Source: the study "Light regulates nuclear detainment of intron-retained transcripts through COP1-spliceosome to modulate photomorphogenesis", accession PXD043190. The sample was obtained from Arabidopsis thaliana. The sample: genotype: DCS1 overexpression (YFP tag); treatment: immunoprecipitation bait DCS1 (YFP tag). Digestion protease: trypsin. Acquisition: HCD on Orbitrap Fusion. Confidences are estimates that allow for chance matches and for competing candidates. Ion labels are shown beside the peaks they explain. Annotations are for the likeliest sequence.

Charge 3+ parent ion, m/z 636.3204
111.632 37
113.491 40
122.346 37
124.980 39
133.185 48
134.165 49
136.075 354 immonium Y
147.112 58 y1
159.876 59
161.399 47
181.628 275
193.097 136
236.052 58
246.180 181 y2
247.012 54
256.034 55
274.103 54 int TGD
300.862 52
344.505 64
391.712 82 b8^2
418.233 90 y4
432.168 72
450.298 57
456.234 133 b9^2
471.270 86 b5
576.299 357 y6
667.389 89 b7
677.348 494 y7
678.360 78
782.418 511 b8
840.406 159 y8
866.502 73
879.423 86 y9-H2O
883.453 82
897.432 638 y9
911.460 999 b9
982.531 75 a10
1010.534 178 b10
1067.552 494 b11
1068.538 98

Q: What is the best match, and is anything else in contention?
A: SGGIRPVDEVGYTGTGDVK
Probability: 0.99
Close rivals: none close